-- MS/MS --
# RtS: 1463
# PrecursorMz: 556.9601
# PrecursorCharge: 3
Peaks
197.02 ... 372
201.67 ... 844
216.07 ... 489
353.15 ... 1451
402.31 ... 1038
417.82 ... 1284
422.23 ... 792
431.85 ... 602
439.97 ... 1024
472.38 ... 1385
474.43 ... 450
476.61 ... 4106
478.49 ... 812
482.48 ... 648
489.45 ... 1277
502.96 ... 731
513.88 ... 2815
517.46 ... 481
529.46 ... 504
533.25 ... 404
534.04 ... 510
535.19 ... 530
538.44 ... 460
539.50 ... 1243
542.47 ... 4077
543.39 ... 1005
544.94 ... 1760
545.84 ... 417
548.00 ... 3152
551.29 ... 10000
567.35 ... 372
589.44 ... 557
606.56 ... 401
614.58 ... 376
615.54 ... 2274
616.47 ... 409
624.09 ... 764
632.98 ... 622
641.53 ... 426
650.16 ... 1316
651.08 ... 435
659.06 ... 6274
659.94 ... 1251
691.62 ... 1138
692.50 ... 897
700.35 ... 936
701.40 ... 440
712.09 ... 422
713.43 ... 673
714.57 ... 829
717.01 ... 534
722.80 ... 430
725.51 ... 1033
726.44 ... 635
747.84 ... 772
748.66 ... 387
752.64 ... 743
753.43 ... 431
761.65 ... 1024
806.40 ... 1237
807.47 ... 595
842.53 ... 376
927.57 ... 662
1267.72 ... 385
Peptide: (pyro)-QIQSKPGLSTEDARR
P(correct): 99%
Modified residues: cyclisation to pyroglutamate on the N-terminus
Molecular formula: C69H117N23O25
Mass error: -0.4 ppm
Matched intensity: 37%
Bond coverage: 8 of 14
Order not shown by the fragments: Q1-I2, K5-P6, S9-D12, A13-R14
Peak assignments: 197.02 -> a2 | 201.67 -> y3^2 | 353.15 -> b3 | 402.31 -> y3 | 417.82 -> y7^2 | 422.23 -> b4-H2O | 439.97 -> b4 or y12^3 | 474.43 -> y8^2 | 476.61 -> y13-H2O^3 or y13-NH3^3 | 502.96 -> y9^2 | 542.47 -> y10-H2O^2 | 615.54 -> y11^2 | 650.16 -> y12-H2O^2 or y12-NH3^2 | 659.06 -> y12^2 | 722.80 -> y13^2 | 747.84 -> b14^2 | 1267.72 -> b12

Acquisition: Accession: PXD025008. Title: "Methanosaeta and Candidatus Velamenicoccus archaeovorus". The sample: run type: fraction series; organism: Methanosaeta and Candidatus Velamenicoccus archaeovorus (enrichment culture); material: cells; medium: methanogenic medium with limonene as carbon source; fraction: gel slice 10. The proteins had been digested by trypsin. Spectra from LTQ Orbitrap Velos, fragmentation method CID. The fragment scans are low resolution (about ±0.5 m/z).